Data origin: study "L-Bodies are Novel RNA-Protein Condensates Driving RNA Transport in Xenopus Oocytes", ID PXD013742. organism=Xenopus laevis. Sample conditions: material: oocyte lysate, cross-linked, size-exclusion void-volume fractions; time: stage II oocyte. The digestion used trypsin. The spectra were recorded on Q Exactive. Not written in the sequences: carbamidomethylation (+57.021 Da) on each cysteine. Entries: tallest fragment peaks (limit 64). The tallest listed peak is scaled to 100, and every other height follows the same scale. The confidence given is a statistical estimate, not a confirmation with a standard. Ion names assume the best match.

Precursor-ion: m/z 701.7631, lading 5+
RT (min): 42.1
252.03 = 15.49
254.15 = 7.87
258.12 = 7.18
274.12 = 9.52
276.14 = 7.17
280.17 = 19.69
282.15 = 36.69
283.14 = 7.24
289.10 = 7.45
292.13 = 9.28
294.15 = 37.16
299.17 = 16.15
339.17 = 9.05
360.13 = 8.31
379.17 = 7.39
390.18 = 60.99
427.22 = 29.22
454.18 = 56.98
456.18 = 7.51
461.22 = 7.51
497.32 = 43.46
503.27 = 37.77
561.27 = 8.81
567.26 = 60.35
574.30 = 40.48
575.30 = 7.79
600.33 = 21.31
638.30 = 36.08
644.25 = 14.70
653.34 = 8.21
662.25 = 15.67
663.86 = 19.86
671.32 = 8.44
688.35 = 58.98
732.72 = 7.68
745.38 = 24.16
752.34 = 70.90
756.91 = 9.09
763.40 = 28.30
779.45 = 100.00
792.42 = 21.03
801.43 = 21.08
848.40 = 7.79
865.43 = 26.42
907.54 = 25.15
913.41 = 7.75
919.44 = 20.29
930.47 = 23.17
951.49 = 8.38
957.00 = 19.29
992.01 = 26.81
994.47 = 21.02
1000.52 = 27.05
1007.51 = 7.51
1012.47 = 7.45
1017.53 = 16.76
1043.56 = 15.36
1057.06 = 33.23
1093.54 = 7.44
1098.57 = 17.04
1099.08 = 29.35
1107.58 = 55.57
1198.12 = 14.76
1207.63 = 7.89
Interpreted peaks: 294.15 is y2, 454.18 is y3, 567.26 is y4, 638.30 is y5, 752.34 is y6, 865.43 is y7, 994.47 is y8, 1093.54 is y9, 600.33 is b6, 763.40 is b7, 957.00 is b17^2+, 1000.52 is b18^2+, 1057.06 is b19^2+, 1107.58 is b20^2+, 276.14 is y2-H2O, 390.18 is y3-CH4SO, 503.27 is y4-CH4SO, 574.30 is y5-CH4SO, 688.35 is y6-CH4SO, 801.43 is y7-CH4SO, 848.40 is y7-NH3, 930.47 is y8-CH4SO, 745.38 is b7-H2O, 992.01 is b18-NH3^2+, 1098.57 is b20-H2O^2+, 1099.08 is b20-NH3^2+, 1198.12 is b22-NH3^2+, 274.12 is internal LC, 299.17 is internal LNA, 427.22 is internal PTVE
Ranked matches:
- ALEGTKYPKPTVRPVCDSITPTVELNALCM[Oxidation]K, probability 90%
Modifications: oxidation on M30
Elemental formula: C152H254N40O48S3
Monoisotopic mass: 3503.7826 Da
Mass error: -1.0 ppm
Intensity explained: 64%
Backbone bonds with an ion: 14 of 30
Precursor neutral mass: 3503.779 Da
Order not fixed by the main ion series: A1-K6, P8-D17, P21-T22, M30-K31